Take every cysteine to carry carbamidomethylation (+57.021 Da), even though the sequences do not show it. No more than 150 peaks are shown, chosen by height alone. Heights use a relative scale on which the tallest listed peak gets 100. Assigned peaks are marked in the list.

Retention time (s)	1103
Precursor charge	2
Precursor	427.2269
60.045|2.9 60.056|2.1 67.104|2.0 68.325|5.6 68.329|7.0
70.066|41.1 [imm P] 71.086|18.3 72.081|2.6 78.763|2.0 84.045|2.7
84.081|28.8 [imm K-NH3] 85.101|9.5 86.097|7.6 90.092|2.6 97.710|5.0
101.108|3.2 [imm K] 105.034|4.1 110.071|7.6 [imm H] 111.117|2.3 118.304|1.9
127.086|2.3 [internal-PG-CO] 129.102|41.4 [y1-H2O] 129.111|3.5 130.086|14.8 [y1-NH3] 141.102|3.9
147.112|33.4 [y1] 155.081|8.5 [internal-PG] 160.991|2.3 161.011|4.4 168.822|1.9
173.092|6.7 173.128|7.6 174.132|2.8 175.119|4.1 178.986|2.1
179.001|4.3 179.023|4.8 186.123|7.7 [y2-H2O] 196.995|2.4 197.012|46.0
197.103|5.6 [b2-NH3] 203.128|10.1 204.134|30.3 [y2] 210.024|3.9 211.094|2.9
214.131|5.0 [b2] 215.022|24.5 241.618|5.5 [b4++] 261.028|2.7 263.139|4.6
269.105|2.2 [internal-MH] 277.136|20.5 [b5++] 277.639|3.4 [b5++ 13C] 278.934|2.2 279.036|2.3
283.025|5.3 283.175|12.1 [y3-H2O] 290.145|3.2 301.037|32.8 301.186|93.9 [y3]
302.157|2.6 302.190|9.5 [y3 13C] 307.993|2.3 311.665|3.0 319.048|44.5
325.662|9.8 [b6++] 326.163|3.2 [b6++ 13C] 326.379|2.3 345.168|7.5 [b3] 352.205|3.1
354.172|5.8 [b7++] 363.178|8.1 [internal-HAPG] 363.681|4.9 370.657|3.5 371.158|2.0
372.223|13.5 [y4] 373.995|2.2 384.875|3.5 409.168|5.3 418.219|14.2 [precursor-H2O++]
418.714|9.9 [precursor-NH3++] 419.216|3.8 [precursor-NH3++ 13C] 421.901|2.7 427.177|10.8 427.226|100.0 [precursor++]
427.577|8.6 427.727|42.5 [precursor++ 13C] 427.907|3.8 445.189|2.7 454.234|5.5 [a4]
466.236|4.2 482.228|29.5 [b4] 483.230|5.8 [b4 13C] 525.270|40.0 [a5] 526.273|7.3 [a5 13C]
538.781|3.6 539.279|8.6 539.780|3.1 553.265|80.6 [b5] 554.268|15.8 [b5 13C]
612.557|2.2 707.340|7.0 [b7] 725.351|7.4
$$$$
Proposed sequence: GRMHAPGK
How sure: confident, 99%
Competing matches: none close
Calculated mass: 852.4388 Da
Precursor mass error: +0.5 ppm
Intensity explained: 66%
Bond coverage: 6 of 7
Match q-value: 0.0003

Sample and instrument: The study's record names Homo sapiens and Mus musculus. The protease used was trypsin. Acquisition instrument: Q Exactive.